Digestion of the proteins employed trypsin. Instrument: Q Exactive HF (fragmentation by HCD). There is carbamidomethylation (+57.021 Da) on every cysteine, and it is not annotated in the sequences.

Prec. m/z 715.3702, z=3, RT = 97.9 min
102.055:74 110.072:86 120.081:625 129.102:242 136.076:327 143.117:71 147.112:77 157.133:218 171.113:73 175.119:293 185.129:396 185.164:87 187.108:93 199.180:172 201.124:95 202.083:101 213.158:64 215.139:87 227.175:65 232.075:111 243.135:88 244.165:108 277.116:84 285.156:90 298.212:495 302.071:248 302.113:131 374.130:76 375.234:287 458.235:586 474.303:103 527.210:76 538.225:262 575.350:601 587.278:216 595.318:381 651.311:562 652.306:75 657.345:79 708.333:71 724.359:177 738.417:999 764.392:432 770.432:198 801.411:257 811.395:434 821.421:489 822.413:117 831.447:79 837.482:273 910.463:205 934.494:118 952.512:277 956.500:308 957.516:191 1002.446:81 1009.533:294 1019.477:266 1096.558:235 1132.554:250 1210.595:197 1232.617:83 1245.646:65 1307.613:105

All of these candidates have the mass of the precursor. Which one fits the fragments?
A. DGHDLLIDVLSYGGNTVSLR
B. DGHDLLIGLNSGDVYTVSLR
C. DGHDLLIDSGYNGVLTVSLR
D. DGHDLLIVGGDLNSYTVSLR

Select B (DGHDLLIGLNSGDVYTVSLR). Per candidate, the matched b and y ions number 7 for A, 16 for B, 7 for C and 8 for D.

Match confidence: firm
Fragment assignments: y6 = 738.417, y5 = 575.350, b6 = 651.311, b8 = 821.421, b7 = 764.392, Y immonium = 136.076, y9 = 1009.533, y1 = 175.119, y3 = 375.234, y8 = 952.512, y7 = 837.482, b5 = 538.225, y10 = 1096.558, y11 = 1210.595, int(LL-28) = 199.180, b9 = 934.494, b13 = 1307.613, y4 = 474.303, int(NS) = 202.083, int(TV) = 201.124, int(VS) = 187.108, int(GLN) = 285.156, H immonium = 110.072, int(NSGD) = 374.130, int(IG) = 171.113, int(IG-28) = 143.117, int(LL) = 227.175